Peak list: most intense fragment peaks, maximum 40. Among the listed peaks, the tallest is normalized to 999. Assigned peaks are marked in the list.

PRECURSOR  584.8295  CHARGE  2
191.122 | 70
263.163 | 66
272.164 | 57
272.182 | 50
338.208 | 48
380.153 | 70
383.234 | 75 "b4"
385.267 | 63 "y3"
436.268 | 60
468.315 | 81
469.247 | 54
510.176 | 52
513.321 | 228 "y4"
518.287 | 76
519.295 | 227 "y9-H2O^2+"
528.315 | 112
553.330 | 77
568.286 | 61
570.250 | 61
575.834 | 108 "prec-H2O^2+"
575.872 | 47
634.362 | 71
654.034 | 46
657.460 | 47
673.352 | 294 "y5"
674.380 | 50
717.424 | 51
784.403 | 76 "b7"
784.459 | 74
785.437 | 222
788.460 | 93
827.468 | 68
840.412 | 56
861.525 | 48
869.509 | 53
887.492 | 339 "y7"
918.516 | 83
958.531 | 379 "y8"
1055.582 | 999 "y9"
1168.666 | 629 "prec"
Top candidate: IPATIC(cam)QLPR - very high
Monoisotopic mass: 1167.6434 Da
Cleavages seen: 7 of 9
Order not shown by the fragments: L8-R10

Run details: Taxon: Arabidopsis thaliana. The sample: material: seedlings; time: 10 days; extract: anti-GFP immunoprecipitation. Protease for the digest: trypsin. The peptide ions were fragmented by CID; the mass spectrometer was timsTOF Pro.